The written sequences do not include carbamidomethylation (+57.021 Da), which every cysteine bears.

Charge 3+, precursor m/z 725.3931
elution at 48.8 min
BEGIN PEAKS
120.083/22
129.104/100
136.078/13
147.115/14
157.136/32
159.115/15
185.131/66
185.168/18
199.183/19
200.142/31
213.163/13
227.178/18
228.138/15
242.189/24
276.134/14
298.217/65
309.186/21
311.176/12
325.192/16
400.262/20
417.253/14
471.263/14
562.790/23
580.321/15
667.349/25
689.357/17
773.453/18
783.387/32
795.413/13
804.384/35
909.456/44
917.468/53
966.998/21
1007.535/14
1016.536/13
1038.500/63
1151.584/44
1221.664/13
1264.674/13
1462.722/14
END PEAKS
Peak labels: 147.115 = y1+ | 689.357 = y6+ | 804.384 = y7+ | 917.468 = y8+ | 1016.536 = y9+ | 1462.722 = y13+ | 966.998 = y18++ | 242.189 = b2+ | 129.104 = y1-H2O+ | 120.083 = imm(F)
Hits:
1) LKVGDKAPDFSVLDNGLEEK (90%)
Mods: none; Molecular formula: C96H156N24O33; Calculated mass: 2173.1267 Da; Cleavages seen: 7 of 19; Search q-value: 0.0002; Source protein: Thiol peroxidase (tpx, A0A291KH58); Taxon: Brochothrix thermosphacta; Measured neutral mass: 2173.157 Da
Another precursor seems to contribute: ALLLENQSYIER, charge 2, m/z 724.90; its peaks: 185.131 = b2+ | 298.217 = b3+ | 417.253 = y3+ | 580.321 = y4+ | 667.349 = y5+ | 795.413 = y6+ | 909.456 = y7+ | 1038.500 = y8+ | 1151.584 = y9+ | 1264.674 = y10+

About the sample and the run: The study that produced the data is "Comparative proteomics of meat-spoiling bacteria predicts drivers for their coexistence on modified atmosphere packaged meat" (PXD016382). Recorded for this sample: material: bacterial cells; medium: meat simulation medium; time: exponential growth phase. For digestion, trypsin was used. The mass spectrometer used was Q Exactive HF-X, with HCD as the fragmentation method.